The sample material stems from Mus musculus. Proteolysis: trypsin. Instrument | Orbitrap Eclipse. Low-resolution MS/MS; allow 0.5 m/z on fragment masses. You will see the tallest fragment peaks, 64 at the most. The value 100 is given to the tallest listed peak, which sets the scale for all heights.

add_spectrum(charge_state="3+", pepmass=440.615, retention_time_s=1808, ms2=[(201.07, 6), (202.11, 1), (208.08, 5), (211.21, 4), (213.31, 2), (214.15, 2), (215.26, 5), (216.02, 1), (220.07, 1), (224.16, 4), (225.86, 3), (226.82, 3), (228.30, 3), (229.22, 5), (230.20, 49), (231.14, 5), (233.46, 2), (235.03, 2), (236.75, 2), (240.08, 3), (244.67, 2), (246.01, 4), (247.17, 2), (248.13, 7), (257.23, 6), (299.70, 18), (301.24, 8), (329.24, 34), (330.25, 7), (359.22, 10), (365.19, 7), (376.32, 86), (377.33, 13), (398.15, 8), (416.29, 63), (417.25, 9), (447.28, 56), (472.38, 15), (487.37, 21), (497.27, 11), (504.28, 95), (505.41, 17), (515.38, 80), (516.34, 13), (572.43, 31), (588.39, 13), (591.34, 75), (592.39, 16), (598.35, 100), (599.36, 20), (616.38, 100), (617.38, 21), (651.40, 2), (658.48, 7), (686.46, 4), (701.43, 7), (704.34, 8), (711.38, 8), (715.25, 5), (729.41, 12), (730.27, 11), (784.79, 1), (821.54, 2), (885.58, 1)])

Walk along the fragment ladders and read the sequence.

Precursor m/z = 440.615, charge = 3+, neutral mass = 1318.823 Da.

y series, read from the C-terminus, beginning at water plus a proton (19.018):
y1 376.32: +357.30 = K(+229.16)
y2 447.28: +70.96 = A
y3 504.28: +57.00 = G
y4 591.34: +87.06 = S
y5 704.34: +113.00 = L/I
Step from the final y ion to the whole peptide (MH+): 615.49 = unidentified residues

b series, N-terminal residue first, counted from a proton (1.007):
b1 329.24: +328.23 = V with the terminal +229.16
b2 416.29: +87.05 = S
b3 515.38: +99.09 = V
b4 616.38: +101.00 = T
b5 729.41: +113.03 = L/I

The peptide assignment is [TMT6plex]-VSVTLSGAK[TMT6plex], for which the calculated mass is 1318.823 Da. Telling L from I takes more than these masses.

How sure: 0.99
Identified fragments: 376.32 y1, 447.28 y2, 224.16 y2²⁺, 504.28 y3, 591.34 y4, 704.34 y5, 329.24 b1, 416.29 b2, 515.38 b3, 616.38 b4, 729.41 b5, 365.19 b5²⁺, 359.22 y1-NH3, 686.46 y5-H2O, 497.27 b3-H2O, 598.35 b4-H2O, 299.70 b4-H2O²⁺, 301.24 a1, 377.33 y1 13C, 417.25 b2 13C, 505.41 y3 13C, 516.34 b3 13C, 592.39 y4 13C, 599.36 b4-H2O 13C, 617.38 b4 13C